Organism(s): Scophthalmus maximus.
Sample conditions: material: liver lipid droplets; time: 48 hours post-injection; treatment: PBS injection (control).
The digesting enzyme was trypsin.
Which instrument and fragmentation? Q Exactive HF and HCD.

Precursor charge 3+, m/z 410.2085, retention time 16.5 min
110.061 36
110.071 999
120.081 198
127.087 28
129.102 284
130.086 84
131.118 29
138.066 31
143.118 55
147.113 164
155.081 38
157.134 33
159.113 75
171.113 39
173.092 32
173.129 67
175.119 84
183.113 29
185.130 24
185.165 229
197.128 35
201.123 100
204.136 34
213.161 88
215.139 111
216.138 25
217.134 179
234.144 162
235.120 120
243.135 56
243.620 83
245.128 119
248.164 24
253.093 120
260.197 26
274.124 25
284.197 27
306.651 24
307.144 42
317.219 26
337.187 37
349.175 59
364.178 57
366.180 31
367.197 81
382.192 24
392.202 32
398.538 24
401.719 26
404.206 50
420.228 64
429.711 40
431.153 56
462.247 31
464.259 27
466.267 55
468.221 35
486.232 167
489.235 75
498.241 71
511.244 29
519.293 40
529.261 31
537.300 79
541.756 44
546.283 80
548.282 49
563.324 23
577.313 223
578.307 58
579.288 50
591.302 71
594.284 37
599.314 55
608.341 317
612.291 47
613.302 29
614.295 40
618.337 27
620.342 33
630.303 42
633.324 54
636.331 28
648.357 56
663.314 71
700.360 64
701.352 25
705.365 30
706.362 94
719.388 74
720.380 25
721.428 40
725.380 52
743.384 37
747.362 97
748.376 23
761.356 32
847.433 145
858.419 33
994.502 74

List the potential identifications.
HPFFTLHDSK 0.99

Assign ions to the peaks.
147.11 y1+, 234.14 y2+, 349.18 y3+, 486.23 y4+, 243.62 y4++, 599.31 y5+, 700.36 y6+, 847.43 y7+, 994.50 y8+, 546.28 y9++, 235.12 b2+, 382.19 b3+, 529.26 b4+, 630.30 b5+, 743.38 b6+, 498.24 b8++, 541.76 b9++, 129.10 y1-H2O+, 130.09 y1-NH3+, 216.14 y2-H2O+, 468.22 y4-H2O+, 364.18 b3-H2O+, 511.24 b4-H2O+, 612.29 b5-H2O+, 306.65 b5-H2O++, 725.38 b6-H2O+, 489.24 b8-H2O++, 404.21 prec-H2O+++, 197.13 internal TL-H2O, 215.14 internal TL, 217.13 internal PF-CO, 245.13 internal PF, 253.09 internal HD, 366.18 internal LHD, 110.07 immonium H, 120.08 immonium F